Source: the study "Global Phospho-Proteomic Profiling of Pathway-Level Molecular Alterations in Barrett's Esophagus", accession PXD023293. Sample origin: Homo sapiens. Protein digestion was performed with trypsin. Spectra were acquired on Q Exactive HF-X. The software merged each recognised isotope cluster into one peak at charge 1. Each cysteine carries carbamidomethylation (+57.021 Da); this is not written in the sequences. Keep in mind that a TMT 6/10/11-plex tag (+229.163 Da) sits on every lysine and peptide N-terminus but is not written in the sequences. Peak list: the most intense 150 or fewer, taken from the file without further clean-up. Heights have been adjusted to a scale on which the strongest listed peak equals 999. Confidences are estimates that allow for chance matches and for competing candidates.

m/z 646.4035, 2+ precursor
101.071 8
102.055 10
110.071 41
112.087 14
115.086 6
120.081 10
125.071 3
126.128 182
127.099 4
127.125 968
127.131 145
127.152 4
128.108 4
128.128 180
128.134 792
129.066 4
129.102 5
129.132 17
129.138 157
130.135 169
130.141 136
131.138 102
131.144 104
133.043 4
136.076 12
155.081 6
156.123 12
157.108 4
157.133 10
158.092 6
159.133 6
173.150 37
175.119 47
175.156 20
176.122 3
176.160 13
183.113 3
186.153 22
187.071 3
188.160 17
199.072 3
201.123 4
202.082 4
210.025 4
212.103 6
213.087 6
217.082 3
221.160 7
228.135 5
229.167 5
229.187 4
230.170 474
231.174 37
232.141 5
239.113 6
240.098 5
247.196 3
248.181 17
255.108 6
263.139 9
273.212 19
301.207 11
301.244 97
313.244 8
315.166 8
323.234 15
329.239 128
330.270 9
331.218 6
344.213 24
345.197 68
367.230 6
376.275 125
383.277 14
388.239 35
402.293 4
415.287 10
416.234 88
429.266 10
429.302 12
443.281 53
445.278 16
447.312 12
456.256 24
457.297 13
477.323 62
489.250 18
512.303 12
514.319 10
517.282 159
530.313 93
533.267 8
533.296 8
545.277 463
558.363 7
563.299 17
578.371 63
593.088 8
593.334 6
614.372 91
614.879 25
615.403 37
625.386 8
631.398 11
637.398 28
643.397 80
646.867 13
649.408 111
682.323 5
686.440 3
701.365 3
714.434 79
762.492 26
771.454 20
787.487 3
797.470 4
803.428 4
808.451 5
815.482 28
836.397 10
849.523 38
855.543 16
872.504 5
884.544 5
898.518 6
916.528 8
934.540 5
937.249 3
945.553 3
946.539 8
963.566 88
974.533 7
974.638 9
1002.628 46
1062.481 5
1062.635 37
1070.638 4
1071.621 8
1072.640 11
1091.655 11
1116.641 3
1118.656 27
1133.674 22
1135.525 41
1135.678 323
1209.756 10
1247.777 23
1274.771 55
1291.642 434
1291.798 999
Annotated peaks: 376.28 -> y1 +K, 477.32 -> y2 +T, 578.37 -> y3 +T, 649.41 -> y4 +A, 762.49 -> y5 +I, 849.52 -> y6 +S, 963.57 -> y7 +N, 329.24 -> b1 +V, 443.28 -> b2 +N, 530.31 -> b3 +S, 643.40 -> b4 +I, 714.43 -> b5 +A, 815.48 -> b6 +T, 916.53 -> b7 +T, 631.40 -> y4-H2O, 945.55 -> y7-H2O, 946.54 -> y7-NH3, 512.30 -> b3-H2O, 625.39 -> b4-H2O, 797.47 -> b6-H2O, 898.52 -> b7-H2O, 301.24 -> a1, 415.29 -> a2, 615.40 -> a4, 686.44 -> a5, 787.49 -> a6, 637.40 -> prec-H2O 2+, 1291.80 -> prec, 315.17 -> NSI internal, 230.17 -> tag ion, 126.13 -> reporter, 127.13 -> reporter, 127.13 -> reporter, 128.13 -> reporter, 128.13 -> reporter, 129.13 -> reporter, 129.14 -> reporter, 130.14 -> reporter, 130.14 -> reporter, 131.14 -> reporter, 131.14 -> reporter, 231.17 -> tag ion 13C
Candidates, best first:
1. VNSIATTK	high
Modifications: only the fixed ones; Chemical formula: C51[13C]8H104N12[15N]2O17; Calculated mass: 1290.7913 Da; Precursor mass error: +0.9 ppm; Share of listed intensity explained: 67%; Cleavages seen: 7 of 7; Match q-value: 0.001; Protein match: DNA topoisomerase 2-beta (TOP2B, Q02880); Specificity: one end was not made by the enzyme; Residues whose order the peaks leave open: none